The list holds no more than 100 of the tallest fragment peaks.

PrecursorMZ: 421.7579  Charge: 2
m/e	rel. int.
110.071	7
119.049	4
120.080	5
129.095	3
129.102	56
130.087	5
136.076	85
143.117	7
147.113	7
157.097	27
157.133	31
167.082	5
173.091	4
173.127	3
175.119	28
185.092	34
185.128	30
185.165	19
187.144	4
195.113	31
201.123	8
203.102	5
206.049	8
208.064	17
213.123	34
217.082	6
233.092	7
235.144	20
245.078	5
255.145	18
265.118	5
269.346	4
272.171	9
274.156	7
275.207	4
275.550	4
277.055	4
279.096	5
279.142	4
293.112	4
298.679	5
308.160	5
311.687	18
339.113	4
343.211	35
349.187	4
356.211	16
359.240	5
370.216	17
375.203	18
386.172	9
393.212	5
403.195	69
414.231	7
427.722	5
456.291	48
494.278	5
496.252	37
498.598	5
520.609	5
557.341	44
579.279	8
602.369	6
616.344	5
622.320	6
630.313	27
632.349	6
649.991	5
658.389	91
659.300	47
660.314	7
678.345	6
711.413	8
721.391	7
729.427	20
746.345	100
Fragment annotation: y1 +R at 175.119, y2 +P at 272.171, y3 +A at 343.211, y4 +L at 456.291, y5 +T at 557.341, y6 +T at 658.389, y7 +A at 729.427, b2 +LA at 185.128, y2-NH3 at 255.145, y7-H2O at 711.413, y7-H2O++ at 356.211, a2 at 157.133
Candidate peptides:
1. LATTLAPR 99%
Precursor mass error: -1.1 ppm
Share of listed intensity explained: 29%
Backbone bonds with an ion: 7 of 7
Source protein: HEAT repeat-containing protein 1 (HEATR1, Q9H583)
Location: 1813-1820
Protein's organism: Homo sapiens
Neutral mass: 841.501 Da
Stretches of unproven order: none

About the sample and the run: The sample was sourced from Homo sapiens. Fragmented using HCD.